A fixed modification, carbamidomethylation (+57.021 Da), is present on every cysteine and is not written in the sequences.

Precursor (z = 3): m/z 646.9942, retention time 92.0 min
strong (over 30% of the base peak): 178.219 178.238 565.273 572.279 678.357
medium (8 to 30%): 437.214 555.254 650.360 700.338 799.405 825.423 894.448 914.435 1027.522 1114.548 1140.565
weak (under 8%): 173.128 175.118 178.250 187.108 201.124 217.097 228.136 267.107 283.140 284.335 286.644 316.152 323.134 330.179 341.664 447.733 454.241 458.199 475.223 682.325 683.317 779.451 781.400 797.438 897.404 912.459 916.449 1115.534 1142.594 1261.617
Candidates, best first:
1. HEGLQIFSIDVQPNGER - 99%
Calculated mass: 1937.9595 Da; Explained intensity: 66%; Bonds covered: 12 of 16; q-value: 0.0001
Fragment matches: internal SI-CO 173.128, y1 175.118, internal SI 201.124, internal VQ 228.136, b2 267.107, b5++ 283.140, y5++ 286.644, internal SID 316.152, y6-H2O++ 341.664, b4 437.214, b8-H2O++ 447.733, y4-NH3 458.199, y4 475.223, y5-NH3 555.254, b5 565.273, y5 572.279, a6 650.360, b6 678.357, y6-H2O 682.325, y6-NH3 683.317, y6 700.338, y7-H2O 781.400, y7 799.405, b7 825.423, b8-H2O 894.448, y8-NH3 897.404, b8 912.459, y8 914.435, y9 1027.522, y10 1114.548, b10 1140.565, y11 1261.617

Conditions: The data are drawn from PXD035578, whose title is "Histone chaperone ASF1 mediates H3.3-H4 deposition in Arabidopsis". Organism(s): Arabidopsis thaliana. Conditions of this sample: strain: Col-0; method: IP-MS, 140 min gradient, Orbitrap. Digestion protease: trypsin. Fragment ions were generated by HCD.